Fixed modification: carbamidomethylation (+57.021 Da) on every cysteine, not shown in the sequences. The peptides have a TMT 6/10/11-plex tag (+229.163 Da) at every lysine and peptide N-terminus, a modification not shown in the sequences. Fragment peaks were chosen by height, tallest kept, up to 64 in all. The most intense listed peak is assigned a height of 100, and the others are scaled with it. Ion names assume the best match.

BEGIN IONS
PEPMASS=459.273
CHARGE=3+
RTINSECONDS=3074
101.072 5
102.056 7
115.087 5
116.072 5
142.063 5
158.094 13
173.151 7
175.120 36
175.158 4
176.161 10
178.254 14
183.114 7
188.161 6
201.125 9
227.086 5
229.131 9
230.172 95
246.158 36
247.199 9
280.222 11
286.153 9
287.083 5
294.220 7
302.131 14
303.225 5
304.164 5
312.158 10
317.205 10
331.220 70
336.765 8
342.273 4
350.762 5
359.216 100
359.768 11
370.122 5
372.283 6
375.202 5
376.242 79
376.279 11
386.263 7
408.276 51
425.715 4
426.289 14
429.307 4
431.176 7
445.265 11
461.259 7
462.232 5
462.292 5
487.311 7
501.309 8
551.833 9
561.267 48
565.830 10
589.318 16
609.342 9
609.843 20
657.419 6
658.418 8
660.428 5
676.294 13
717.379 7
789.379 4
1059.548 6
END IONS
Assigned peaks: imm E 102.056, y1-17 158.094, y1 175.120, y2-17 229.131, whole tag 230.172, y2 246.158, b1(2+) 294.220, b2(2+) 350.762, y3 375.202, b3(2+) 408.276, b5(2+) 501.309, y5 561.267, b6(2+) 565.830, y6 676.294, y7 789.379
Suggested sequence: KIN(+0.98)GEEAR (99%)
Chemical formula: C53[13C]8H104N14[15N]2O19
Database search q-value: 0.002
From protein: Diguanylate cyclase/phosphodiesterase with PAS/PAC sensor(S) (Dhaf_2313, B8FTB0)
Residues the ladder does not order: G4-E5

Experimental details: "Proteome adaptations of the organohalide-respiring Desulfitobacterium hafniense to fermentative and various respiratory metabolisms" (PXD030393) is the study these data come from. The material is from Desulfitobacterium hafniense DCB-2. Sample conditions: strain: DCB-2; material: cells; extract: OFF-Gel peptide fraction; fraction: 02. Peptides were produced with trypsin as the protease. MS2 spectra: HCD, acquired on Orbitrap Fusion Lumos.